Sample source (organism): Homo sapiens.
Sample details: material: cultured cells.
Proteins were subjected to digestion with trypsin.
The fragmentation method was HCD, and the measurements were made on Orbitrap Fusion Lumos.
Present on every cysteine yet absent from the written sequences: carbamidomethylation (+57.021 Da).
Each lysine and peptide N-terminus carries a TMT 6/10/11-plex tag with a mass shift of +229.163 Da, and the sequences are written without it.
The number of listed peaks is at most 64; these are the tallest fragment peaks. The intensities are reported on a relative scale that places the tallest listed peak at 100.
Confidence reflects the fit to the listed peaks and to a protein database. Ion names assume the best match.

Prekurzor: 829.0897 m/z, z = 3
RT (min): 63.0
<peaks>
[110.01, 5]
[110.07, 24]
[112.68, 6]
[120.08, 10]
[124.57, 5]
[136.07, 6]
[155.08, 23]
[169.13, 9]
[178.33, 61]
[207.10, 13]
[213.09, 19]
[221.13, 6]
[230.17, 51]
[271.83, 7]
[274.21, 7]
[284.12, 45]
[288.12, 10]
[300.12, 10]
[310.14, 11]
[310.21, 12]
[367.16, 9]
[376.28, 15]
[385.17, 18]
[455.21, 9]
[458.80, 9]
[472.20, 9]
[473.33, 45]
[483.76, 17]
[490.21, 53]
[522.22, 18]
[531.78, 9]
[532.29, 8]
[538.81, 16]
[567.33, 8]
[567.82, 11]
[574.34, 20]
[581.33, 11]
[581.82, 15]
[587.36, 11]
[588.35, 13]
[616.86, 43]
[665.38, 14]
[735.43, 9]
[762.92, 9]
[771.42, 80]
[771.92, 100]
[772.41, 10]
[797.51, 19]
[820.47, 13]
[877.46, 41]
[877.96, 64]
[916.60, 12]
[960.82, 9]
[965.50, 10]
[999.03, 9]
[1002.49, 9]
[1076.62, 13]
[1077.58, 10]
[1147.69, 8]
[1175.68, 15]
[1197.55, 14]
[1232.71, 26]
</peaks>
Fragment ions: y2 +TS at 207.10 | y5 +PGE at 490.21 | b4 at 916.60 | b4(2+) at 458.80 | b5 +C at 1076.62 | b5(2+) at 538.81 | b6 +V at 1175.68 | b6(2+) at 588.35 | b7 +G at 1232.71 | b7(2+) at 616.86 | b8(2+) +P at 665.38 | b10(2+) +PD at 771.42 | b12(2+) +PD at 877.46 | y5-H2O at 472.20 | b10-NH3(2+) at 762.92 | a6 at 1147.69 | int. EPG at 284.12 | int. GET at 288.12 | int. PPD at 310.14 | int. GPPD at 367.16 | int. PGET at 385.17 | tag ion at 230.17 | b10(2+) isotope at 771.92 | b12(2+) isotope at 877.96
Suggested sequence: LSKECVGPPDPDLEPGETS
Confidence: 99%
Calculated monoisotopic mass: 2484.2460 Da
Error: +0.5 ppm
Matched intensity: 57%
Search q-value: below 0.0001
Source protein: GRIP1-associated protein 1 (GRIPAP1, Q4V328)
Location: 823-841
Observed mass: 2484.247 Da